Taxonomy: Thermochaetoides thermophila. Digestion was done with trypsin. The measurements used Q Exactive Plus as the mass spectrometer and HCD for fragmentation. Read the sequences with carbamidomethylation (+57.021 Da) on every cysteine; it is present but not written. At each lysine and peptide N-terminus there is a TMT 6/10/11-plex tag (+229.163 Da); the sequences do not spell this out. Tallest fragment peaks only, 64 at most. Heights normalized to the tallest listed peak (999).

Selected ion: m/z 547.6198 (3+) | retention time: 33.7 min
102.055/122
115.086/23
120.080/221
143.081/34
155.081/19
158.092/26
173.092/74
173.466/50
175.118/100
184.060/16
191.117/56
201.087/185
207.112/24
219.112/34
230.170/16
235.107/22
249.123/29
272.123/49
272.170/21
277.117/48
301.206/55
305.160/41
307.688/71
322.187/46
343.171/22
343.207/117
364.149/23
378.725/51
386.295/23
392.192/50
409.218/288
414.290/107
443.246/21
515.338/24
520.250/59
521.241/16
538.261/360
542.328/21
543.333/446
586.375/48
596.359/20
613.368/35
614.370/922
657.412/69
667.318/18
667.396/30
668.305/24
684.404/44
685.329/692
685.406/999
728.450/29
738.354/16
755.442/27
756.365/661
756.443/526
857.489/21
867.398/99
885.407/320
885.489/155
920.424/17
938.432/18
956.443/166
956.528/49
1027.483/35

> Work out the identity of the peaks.
175.118 -> y(1), 322.187 -> y(2), 409.218 -> y(3), 538.261 -> y(4), 685.329 -> y(5), 343.171 -> y(5)^2, 756.365 -> y(6), 885.407 -> y(7), 956.443 -> y(8), 1027.483 -> y(9), 301.206 -> b(1), 414.290 -> b(2), 543.333 -> b(3), 614.370 -> b(4), 685.406 -> b(5), 756.443 -> b(6), 885.489 -> b(7), 956.528 -> b(8), 158.092 -> y(1)-NH3, 305.160 -> y(2)-NH3, 392.192 -> y(3)-NH3, 520.250 -> y(4)-H2O, 667.318 -> y(5)-H2O, 668.305 -> y(5)-NH3, 738.354 -> y(6)-H2O, 867.398 -> y(7)-H2O, 938.432 -> y(8)-H2O, 596.359 -> b(4)-H2O, 667.396 -> b(5)-H2O, 386.295 -> a(2), 515.338 -> a(3), 586.375 -> a(4), 657.412 -> a(5), 728.450 -> a(6), 857.489 -> a(7), 115.086 -> int(AA-CO), 143.081 -> int(AA), 173.092 -> int(EA-CO), 191.117 -> int(AF-CO), 201.087 -> int(EA), 207.112 -> int(SF-CO), 219.112 -> int(AF), 235.107 -> int(SF), 249.123 -> int(FE-CO), 272.123 -> int(EAA), 277.117 -> int(FE), 364.149 -> int(FES), 102.055 -> immonium E, 120.080 -> immonium F, 230.170 -> whole tag

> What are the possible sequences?
AIEAAAEAFESFR (0.99)